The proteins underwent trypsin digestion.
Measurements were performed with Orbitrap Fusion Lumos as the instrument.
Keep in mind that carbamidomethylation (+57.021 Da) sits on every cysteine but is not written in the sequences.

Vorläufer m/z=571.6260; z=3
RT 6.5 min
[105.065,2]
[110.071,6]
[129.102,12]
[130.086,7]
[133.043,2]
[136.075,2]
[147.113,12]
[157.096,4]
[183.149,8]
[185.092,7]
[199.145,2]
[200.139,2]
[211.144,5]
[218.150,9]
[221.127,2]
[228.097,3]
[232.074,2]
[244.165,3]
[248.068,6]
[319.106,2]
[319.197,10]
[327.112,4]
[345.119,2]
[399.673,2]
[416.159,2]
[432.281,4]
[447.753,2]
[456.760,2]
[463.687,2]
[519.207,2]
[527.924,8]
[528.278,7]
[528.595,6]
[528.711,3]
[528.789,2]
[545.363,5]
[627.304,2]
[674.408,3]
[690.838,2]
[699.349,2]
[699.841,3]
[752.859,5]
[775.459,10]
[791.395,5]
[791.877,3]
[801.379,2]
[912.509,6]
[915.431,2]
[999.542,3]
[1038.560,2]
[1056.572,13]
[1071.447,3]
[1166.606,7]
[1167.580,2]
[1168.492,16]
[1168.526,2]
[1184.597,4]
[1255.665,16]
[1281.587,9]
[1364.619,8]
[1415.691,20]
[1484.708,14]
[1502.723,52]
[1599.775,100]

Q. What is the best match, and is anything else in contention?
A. LPSCAQGSHTELLTAK
How sure: firm

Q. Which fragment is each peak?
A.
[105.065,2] unknown
[110.071,6] imm. H
[129.102,12] y1-H2O
[130.086,7] y1-NH3
[133.043,2] imm. C(cam)
[136.075,2] unknown
[147.113,12] y1
[157.096,4] internal PS-CO
[183.149,8] a2
[185.092,7] internal PS
[199.145,2] unknown
[200.139,2] y2-H2O
[211.144,5] b2
[218.150,9] y2
[221.127,2] unknown
[228.097,3] unknown
[232.074,2] internal CA
[244.165,3] unknown
[248.068,6] internal SC
[319.106,2] internal SCA
[319.197,10] y3
[327.112,4] unknown
[345.119,2] unknown
[399.673,2] unknown
[416.159,2] internal PSCA
[432.281,4] y4
[447.753,2] y8-H2O++
[456.760,2] y8++
[463.687,2] unknown
[519.207,2] unknown
[527.924,8] unknown
[528.278,7] unknown
[528.595,6] unknown
[528.711,3] unknown
[528.789,2] y10++
[545.363,5] y5
[627.304,2] unknown
[674.408,3] y6
[690.838,2] unknown
[699.349,2] y13-H2O++
[699.841,3] y13-NH3++
[752.859,5] unknown
[775.459,10] y7
[791.395,5] unknown
[791.877,3] y15-NH3++
[801.379,2] unknown
[912.509,6] y8
[915.431,2] unknown
[999.542,3] y9
[1038.560,2] y10-H2O
[1056.572,13] y10
[1071.447,3] unknown
[1166.606,7] y11-H2O
[1167.580,2] unknown
[1168.492,16] b11
[1168.526,2] unknown
[1184.597,4] unknown
[1255.665,16] y12
[1281.587,9] b12
[1364.619,8] unknown
[1415.691,20] y13
[1484.708,14] y14-H2O
[1502.723,52] y14
[1599.775,100] y15